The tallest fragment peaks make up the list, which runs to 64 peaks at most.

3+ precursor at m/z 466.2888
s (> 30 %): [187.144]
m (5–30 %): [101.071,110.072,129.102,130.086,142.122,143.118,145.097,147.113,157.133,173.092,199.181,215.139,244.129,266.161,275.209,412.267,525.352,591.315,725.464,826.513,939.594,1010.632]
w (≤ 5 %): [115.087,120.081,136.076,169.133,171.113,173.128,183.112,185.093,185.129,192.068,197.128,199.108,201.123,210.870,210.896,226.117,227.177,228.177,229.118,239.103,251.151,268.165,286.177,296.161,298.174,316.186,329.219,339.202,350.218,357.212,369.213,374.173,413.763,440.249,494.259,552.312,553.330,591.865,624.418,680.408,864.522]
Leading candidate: TLTAAITTVLHKK [0.99]
Formula: C63H113N17O18
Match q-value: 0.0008
Specificity: one end was not made by the enzyme
Order not shown by the fragments: T1-L2
Ion assignments:
110.07  Imm-H
129.10  y1-H2O
130.09  y1-NH3
145.10  int. TA-CO
147.11  y1
157.13  int. AI-CO
173.09  int. TA
173.13  int. TV-CO
183.11  int. TV-H2O
185.13  int. AI
187.14  a2
197.13  b2-H2O
201.12  int. TV
215.14  b2
226.12  int. TAA-H2O
244.13  int. TAA
251.15  int. LH
266.16  int. HK
268.17  int. LTA-H2O
275.21  y2
286.18  int. LTA
298.17  b3-H2O
316.19  b3
350.22  int. VLH
357.21  int. LTAA
369.21  b4-H2O
412.27  y3
413.76  y7 2+
440.25  b5-H2O
525.35  y4
553.33  b6-H2O
591.87  y11 2+
624.42  y5
725.46  y6
826.51  y7
939.59  y8
1010.63  y9

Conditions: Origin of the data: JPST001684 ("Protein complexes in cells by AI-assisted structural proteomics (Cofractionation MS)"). Organism of origin: Bacillus subtilis subsp. subtilis str. 168. Sample conditions: strain: 168. Protein digestion was performed with trypsin. The data come from Q Exactive.